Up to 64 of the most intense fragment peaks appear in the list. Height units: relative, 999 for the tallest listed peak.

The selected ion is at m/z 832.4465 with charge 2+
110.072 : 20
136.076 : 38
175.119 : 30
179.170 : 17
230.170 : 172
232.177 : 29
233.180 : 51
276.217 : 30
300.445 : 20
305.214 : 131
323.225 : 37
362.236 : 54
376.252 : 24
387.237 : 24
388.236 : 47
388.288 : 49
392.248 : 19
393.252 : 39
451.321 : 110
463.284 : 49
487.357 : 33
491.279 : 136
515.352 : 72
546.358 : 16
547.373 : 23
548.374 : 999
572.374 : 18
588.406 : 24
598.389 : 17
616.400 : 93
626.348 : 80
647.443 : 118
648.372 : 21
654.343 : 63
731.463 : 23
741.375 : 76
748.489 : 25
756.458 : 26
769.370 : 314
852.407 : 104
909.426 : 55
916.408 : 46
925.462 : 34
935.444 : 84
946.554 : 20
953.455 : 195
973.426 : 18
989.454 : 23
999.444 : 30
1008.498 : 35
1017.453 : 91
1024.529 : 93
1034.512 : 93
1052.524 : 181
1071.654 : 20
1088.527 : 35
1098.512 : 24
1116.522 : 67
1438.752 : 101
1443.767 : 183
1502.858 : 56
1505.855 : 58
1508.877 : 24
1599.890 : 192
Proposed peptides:
1) (tmtpro)-GEYDM(ox)TVPK(tmtpro): very high
Matched intensity: 60%; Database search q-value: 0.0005; Taxon: Homo sapiens; Observed mass: 1662.878 Da; Stretches of unproven order: none
Ion assignments:
110.072 : 20 <?>
136.076 : 38 <immonium Y>
175.119 : 30 <?>
179.170 : 17 <?>
230.170 : 172 <?>
232.177 : 29 <?>
233.180 : 51 <?>
276.217 : 30 <?>
300.445 : 20 <?>
305.214 : 131 <whole tag>
323.225 : 37 <?>
362.236 : 54 <b1>
376.252 : 24 <?>
387.237 : 24 <?>
388.236 : 47 <?>
388.288 : 49 <?>
392.248 : 19 <?>
393.252 : 39 <?>
451.321 : 110 <y1>
463.284 : 49 <a2>
487.357 : 33 <?>
491.279 : 136 <b2>
515.352 : 72 <?>
546.358 : 16 <?>
547.373 : 23 <?>
548.374 : 999 <y2>
572.374 : 18 <?>
588.406 : 24 <?>
598.389 : 17 <?>
616.400 : 93 <?>
626.348 : 80 <a3>
647.443 : 118 <y3>
648.372 : 21 <?>
654.343 : 63 <b3>
731.463 : 23 <y4-NH3>
741.375 : 76 <a4>
748.489 : 25 <y4>
756.458 : 26 <?>
769.370 : 314 <b4>
852.407 : 104 <b5-CH4SO>
909.426 : 55 <?>
916.408 : 46 <b5>
925.462 : 34 <?>
935.444 : 84 <?>
946.554 : 20 <y6-CH4SO>
953.455 : 195 <b6-CH4SO>
973.426 : 18 <?>
989.454 : 23 <a6>
999.444 : 30 <b6-H2O>
1008.498 : 35 <?>
1017.453 : 91 <b6>
1024.529 : 93 <?>
1034.512 : 93 <?>
1052.524 : 181 <b7-CH4SO>
1071.654 : 20 <?>
1088.527 : 35 <a7>
1098.512 : 24 <b7-H2O>
1116.522 : 67 <b7>
1438.752 : 101 <?>
1443.767 : 183 <?>
1502.858 : 56 <?>
1505.855 : 58 <?>
1508.877 : 24 <?>
1599.890 : 192 <?>

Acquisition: Species: Homo sapiens. The study seeks molecular signatures of myocardial recovery (reverse remodeling) after left ventricular assist device support in heart failure. Paired pre- and post-LVAD myocardial samples from responders and non-responders, plus non-failing control hearts, were profiled by RNA-seq and TMT proteomics and phosphoproteomics, with follow-up in rodent cardiomyocytes and engineered heart tissues. The digestion used trypsin. Data were collected on Q Exactive HF-X. Fragment m/z values are singly charged equivalents where a charge could be assigned, and as recorded otherwise.